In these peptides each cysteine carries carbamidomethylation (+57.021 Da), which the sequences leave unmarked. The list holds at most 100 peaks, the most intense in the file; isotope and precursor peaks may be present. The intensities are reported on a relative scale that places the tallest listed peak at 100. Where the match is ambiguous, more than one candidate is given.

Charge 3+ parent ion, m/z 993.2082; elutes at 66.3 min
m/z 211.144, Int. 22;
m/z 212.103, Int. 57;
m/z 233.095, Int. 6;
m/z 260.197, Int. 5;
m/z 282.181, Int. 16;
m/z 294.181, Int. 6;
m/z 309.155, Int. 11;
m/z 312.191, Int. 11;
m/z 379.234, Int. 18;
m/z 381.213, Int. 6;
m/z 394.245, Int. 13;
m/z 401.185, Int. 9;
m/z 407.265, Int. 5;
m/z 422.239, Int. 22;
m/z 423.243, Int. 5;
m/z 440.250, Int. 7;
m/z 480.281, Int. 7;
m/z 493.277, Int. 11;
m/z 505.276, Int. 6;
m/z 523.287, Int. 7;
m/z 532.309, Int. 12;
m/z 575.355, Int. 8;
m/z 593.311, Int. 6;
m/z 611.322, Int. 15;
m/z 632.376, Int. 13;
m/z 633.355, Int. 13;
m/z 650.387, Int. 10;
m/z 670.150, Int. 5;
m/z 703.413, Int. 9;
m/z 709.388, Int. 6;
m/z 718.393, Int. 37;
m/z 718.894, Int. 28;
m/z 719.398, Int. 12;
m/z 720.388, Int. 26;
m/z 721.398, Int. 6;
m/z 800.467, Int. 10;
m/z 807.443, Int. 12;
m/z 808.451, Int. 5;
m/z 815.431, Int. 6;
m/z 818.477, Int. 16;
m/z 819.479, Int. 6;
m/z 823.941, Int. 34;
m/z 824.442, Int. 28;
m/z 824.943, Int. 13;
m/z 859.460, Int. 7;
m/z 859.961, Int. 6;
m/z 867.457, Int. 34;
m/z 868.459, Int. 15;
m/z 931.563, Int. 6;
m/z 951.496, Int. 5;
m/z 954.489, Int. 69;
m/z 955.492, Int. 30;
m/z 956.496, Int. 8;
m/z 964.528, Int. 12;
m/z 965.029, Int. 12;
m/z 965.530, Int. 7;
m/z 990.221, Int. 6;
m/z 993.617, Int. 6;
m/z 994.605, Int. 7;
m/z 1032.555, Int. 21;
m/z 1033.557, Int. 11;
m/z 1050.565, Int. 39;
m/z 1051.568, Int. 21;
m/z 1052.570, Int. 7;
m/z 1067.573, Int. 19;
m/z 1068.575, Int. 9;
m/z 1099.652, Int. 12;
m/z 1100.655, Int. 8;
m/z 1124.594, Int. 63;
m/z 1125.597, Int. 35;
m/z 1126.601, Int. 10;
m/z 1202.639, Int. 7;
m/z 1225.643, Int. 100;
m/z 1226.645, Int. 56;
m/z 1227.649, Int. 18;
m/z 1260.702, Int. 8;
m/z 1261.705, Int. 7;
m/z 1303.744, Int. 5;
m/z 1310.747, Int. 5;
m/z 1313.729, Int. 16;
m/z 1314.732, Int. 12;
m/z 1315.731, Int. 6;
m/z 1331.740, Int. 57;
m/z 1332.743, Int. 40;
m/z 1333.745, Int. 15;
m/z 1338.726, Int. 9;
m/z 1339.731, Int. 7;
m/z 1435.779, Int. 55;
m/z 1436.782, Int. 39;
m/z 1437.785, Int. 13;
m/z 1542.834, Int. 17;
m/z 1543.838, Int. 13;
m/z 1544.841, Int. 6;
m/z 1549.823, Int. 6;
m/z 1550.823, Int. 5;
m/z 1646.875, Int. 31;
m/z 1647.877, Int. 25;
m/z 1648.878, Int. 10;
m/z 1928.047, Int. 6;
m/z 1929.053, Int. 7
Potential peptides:
- MTPAPLPVGSVPLAPNPITGLSFSTGGSAIK, 99%
Mods: none; Mass error: +1.1 ppm; Intensity explained: 91%; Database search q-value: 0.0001; Source protein: Slr1406 protein (slr1406, P73592); Protein's organism: Synechocystis sp.; Precursor neutral mass: 2976.603 Da; Order taken from the database: M1-T2, P3-A4, P5-L6, P7-V8, G9-S10, P12-L13, G26-A29, I30-K31
Fragment assignments: 260.197 is y2, 532.309 is y6, 633.355 is y7, 720.388 is y8, 867.457 is y9, 954.489 is y10, 1067.573 is y11, 1124.594 is y12, 1225.643 is y13, 1338.726 is y14, 1435.779 is y15, 718.393 is y15^2, 1549.823 is y16, 1646.875 is y17, 823.941 is y17^2, 859.460 is y18^2, 1928.047 is y20, 964.528 is y20^2, 233.095 is b2, 401.185 is b4, 611.322 is b6, 807.443 is b8, 951.496 is b10, 1050.565 is b11, 1260.702 is b13, 1331.740 is b14, 1542.834 is b16, 709.388 is y15-H2O^2, 815.431 is y17-NH3^2, 593.311 is b6-H2O, 1032.555 is b11-H2O, 1313.729 is b14-H2O, 1303.744 is a14, 211.144 is internal PL, 212.103 is internal PN, 282.181 is internal APL, 294.181 is internal PIT-H2O, 309.155 is internal PNP, 312.191 is internal PIT, 379.234 is internal PAPL, 407.265 is internal PLPV, 422.239 is internal PNPI, 440.250 is internal PVGSV, 493.277 is internal PLAPN, 523.287 is internal PNPIT, 575.355 is internal PAPLPV, 423.243 is internal PNPI 13C, 718.894 is y15^2 13C, 719.398 is y15^2 13C2, 721.398 is y8 13C, 808.451 is b8 13C, 824.442 is y17^2 13C, 824.943 is y17^2 13C2, 859.961 is y18^2 13C, 868.459 is y9 13C, 955.492 is y10 13C, 956.496 is y10 13C2, 965.029 is y20^2 13C, 965.530 is y20^2 13C2, 1033.557 is b11-H2O 13C, 1051.568 is b11 13C, 1052.570 is b11 13C2, 1068.575 is y11 13C, 1125.597 is y12 13C, 1126.601 is y12 13C2, 1226.645 is y13 13C, 1227.649 is y13 13C2, 1261.705 is b13 13C, 1314.732 is b14-H2O 13C, 1315.731 is b14-H2O 13C2, 1332.743 is b14 13C, 1333.745 is b14 13C2, 1339.731 is y14 13C, 1436.782 is y15 13C, 1437.785 is y15 13C2, 1543.838 is b16 13C, 1544.841 is b16 13C2, 1550.823 is y16 13C, 1647.877 is y17 13C, 1648.878 is y17 13C2, 1929.053 is y20 13C

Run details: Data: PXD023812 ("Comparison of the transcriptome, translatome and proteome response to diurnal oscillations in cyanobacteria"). The biological material was derived from Synechocystis sp. PCC 6803 substr. GT-I. The sample: strain: PCC 6803 substrain GT-I; material: cells; medium: BG-11; setting: turbidostat photobioreactor, artificial day-night light regime, 7% CO2. The proteins underwent trypsin digestion. MS2 spectra: HCD, acquired on Q Exactive HF.